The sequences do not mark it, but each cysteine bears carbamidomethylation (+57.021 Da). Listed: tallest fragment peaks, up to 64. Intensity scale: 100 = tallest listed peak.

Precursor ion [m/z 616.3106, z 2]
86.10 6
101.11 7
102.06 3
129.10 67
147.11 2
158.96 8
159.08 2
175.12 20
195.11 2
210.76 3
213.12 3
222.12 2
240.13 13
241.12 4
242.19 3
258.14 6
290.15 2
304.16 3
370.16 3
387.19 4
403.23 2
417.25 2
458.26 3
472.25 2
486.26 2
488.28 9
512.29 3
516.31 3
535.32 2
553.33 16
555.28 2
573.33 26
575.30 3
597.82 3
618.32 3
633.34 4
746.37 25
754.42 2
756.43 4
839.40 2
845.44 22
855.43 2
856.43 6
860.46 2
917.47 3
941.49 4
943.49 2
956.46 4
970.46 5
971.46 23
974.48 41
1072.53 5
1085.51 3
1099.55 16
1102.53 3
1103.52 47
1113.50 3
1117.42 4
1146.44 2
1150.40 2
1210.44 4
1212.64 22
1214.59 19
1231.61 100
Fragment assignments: imm L/I = 86.10; a1 = 101.11; imm E = 102.06; y1 = 175.12; b2-18 = 240.13; b2-17 = 241.12; b2 = 258.14; y2 = 304.16; b3-17 = 370.16; b3 = 387.19; y3 = 417.25; a4 = 458.26; b4 = 486.26; y4 = 488.28; y6 = 746.37; y7 = 845.44; y8-18 = 956.46; y8 = 974.48; y9-18 = 1085.51; y9 = 1103.52; parent = 1231.61
Hits:
- KEEVEEAIER (confidence 99%)
Molecular formula: C51H86N14O21 | Theoretical neutral mass: 1230.6092 Da | Precursor mass error: -2.1 ppm | Explained intensity: 52% | Backbone bonds with an ion: 8 of 9 | From protein: A-type ATP synthase subunit I (NCAV_0070, A0A2K5ANQ4) | Neutral mass: 1230.607 Da

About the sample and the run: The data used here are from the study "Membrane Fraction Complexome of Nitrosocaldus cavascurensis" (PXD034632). Source species: Candidatus Nitrosocaldus cavascurensis. The sample: material: cell membrane fraction; medium: freshwater medium with 1 mM ammonium chloride and 1 mM pyruvate; setting: bioreactor batch culture at 68 °C, pH 7.0; extract: n-dodecyl-beta-D-maltoside solubilized membrane proteins, blue-native PAGE gel bands. Proteolysis: trypsin. MS used: Q Exactive HF. Multiply charged fragments may be listed at their singly charged m/z, since the data were charge-deconvoluted.